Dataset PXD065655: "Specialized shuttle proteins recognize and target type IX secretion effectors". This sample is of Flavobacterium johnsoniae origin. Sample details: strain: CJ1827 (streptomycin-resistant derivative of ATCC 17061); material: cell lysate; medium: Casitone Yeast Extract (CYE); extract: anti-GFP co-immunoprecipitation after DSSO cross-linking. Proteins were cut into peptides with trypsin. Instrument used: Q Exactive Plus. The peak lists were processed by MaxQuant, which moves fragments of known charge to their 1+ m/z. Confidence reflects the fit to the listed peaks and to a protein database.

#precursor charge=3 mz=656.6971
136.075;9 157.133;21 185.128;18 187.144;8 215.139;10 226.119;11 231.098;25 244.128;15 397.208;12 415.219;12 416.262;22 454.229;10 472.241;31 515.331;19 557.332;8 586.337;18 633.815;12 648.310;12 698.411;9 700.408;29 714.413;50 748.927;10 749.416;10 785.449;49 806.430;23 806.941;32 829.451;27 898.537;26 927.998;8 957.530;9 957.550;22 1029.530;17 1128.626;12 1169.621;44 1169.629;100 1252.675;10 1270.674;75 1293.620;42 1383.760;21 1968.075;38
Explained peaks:
mz,ion
416.262,y4
515.331,y5
700.408,y7
829.451,y8
957.550,y9
1169.629,y11
1270.674,y12
1383.760,y13
748.927,y14++
927.998,y17++
472.241,b4
698.411,b6
1252.675,y12-H2O
454.229,b4-H2O
1968.075,prec
157.133,AL-CO internal
185.128,AL internal
187.144,IT-CO internal
215.139,IT internal
244.128,DK internal
Sequence: IDKDIITPDKENAVALGR
Confidence in the match: tentative
Not ruled out: LDKDIITPDKENAVALGR, tentative
I/L variants: identical fragment masses.
Measured neutral mass: 1967.069 Da